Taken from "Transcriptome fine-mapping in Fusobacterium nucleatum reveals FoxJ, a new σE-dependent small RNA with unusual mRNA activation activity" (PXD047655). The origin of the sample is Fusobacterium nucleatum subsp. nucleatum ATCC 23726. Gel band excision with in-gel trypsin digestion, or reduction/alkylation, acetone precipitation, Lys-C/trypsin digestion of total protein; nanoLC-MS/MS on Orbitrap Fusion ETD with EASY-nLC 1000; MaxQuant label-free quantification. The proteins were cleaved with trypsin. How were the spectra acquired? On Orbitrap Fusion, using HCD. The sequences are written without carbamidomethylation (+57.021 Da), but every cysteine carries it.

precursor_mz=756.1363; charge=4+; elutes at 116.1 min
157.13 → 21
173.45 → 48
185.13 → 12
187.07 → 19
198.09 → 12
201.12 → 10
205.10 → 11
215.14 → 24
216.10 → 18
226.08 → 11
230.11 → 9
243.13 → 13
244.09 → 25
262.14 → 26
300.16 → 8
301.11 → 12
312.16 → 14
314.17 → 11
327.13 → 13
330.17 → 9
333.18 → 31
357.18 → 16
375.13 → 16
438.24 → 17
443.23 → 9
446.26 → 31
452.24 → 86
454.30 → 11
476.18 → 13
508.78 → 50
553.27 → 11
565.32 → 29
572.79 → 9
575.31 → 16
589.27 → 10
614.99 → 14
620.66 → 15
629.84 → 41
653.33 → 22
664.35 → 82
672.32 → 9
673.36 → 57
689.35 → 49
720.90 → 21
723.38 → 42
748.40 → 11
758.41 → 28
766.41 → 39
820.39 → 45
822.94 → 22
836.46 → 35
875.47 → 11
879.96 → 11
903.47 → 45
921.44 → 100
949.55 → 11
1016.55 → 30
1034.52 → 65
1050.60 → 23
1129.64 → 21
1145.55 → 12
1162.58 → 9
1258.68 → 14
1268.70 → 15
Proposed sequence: ALTHTELHIIESIGENTQLTMNELADK - 0.99
Modifications: none | Explained intensity: 83% | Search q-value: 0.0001 | Precursor neutral mass: 3020.516 Da | Residues the ladder does not order: A1-L2, T3-E6, I13-G14, D26-K27
Annotated peaks:
157.13 → 21 a2+
173.45 → 48 ?
185.13 → 12 b2+
187.07 → 19 internal-GE
198.09 → 12 internal-NT-H2O
201.12 → 10 internal-SI
205.10 → 11 ?
215.14 → 24 internal-LT
216.10 → 18 internal-NT
226.08 → 11 internal-EN-H2O
230.11 → 9 internal-TQ
243.13 → 13 internal-EL
244.09 → 25 internal-EN
262.14 → 26 y2+
300.16 → 8 internal-IGE
301.11 → 12 internal-GEN
312.16 → 14 internal-IES-H2O
314.17 → 11 internal-ELA
327.13 → 13 ?
330.17 → 9 internal-IES
333.18 → 31 y3+
357.18 → 16 internal-NEL
375.13 → 16 internal-MNE
438.24 → 17 ?
443.23 → 9 b8-H2O++
446.26 → 31 y4+
452.24 → 86 b8++
454.30 → 11 ?
476.18 → 13 internal-TMNE
508.78 → 50 b9++
553.27 → 11 ?
565.32 → 29 b10++
572.79 → 9 y10-H2O++
575.31 → 16 y5+
589.27 → 10 ?
614.99 → 14 ?
620.66 → 15 b17+++
629.84 → 41 b11++
653.33 → 22 b6+
664.35 → 82 b12-H2O++
672.32 → 9 y6-NH3+
673.36 → 57 b12++
689.35 → 49 y6+
720.90 → 21 b13-H2O++
723.38 → 42 ?
748.40 → 11 b7-H2O+
758.41 → 28 b14++
766.41 → 39 b7+
820.39 → 45 y7+
822.94 → 22 b15++
836.46 → 35 ?
875.47 → 11 a8+
879.96 → 11 b16++
903.47 → 45 b8+
921.44 → 100 y8+
949.55 → 11 ?
1016.55 → 30 b9+
1034.52 → 65 y9+
1050.60 → 23 ?
1129.64 → 21 b10+
1145.55 → 12 y10-NH3+
1162.58 → 9 y10+
1258.68 → 14 b11+
1268.70 → 15 ?